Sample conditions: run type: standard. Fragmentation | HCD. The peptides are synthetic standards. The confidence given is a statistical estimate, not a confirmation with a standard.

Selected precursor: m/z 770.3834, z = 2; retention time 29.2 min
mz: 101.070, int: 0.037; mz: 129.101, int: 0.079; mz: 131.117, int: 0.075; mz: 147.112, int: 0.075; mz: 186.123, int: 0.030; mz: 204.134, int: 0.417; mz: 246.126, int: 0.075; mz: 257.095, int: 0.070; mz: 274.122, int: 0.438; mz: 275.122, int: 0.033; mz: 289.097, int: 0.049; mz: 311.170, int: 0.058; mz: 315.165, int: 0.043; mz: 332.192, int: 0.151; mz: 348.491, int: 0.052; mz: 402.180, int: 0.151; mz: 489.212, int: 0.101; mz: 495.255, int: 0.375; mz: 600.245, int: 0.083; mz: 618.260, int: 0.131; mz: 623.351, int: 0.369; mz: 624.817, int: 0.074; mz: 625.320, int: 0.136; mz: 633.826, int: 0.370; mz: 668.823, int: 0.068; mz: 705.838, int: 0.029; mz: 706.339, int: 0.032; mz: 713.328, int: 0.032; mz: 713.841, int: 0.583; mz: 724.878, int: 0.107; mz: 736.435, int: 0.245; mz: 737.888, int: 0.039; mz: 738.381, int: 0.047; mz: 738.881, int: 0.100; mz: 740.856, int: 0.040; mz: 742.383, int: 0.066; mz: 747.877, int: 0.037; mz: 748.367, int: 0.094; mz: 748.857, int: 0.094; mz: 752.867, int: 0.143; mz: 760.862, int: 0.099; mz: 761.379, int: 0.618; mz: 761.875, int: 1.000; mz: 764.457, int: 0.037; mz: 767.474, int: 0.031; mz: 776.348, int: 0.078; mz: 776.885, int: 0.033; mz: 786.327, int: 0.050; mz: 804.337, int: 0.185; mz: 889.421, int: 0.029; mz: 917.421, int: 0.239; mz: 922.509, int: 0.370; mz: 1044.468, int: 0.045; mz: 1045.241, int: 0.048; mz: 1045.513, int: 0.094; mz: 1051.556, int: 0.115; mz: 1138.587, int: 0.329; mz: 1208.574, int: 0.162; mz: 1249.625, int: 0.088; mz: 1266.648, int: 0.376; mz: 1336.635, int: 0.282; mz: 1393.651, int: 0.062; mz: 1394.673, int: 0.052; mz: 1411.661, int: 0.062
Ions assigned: y1 = 147.112, y2 = 204.134, y3 = 332.192, y4 = 495.255, y5 = 623.351, y6 = 736.435, y7 = 922.509, y8 = 1051.556, y9 = 1138.587, y10 = 1266.648, y10++ = 633.826, y11++ = 713.841, b2 = 274.122, b3 = 402.180, b4 = 489.212, b5 = 618.260, b6 = 804.337, b7 = 917.421, b8 = 1045.513, b9 = 1208.574, b10 = 1336.635, b10++ = 668.823, b11 = 1393.651, y1-H2O = 129.101, y2-H2O = 186.123, y3-NH3 = 315.165, y10-NH3 = 1249.625, y10-H2O++ = 624.817, y10-NH3++ = 625.320, b5-H2O = 600.245, b6-H2O = 786.327, a2 = 246.126, a7 = 889.421, p-H2O++ = 761.379, p-NH3++ = 761.875, int(C(cam)Q) = 289.097, Q immonium = 101.070
Putative peptide: LC(cam)QSEWLKYQGK
Certainty: very strong
Modified residues: carbamidomethylation on C2
Formula: C69H106N18O20S
Precursor mass error: -1.9 ppm
Explained intensity: 83%
Bond coverage: 11 of 11
Order taken from the database: none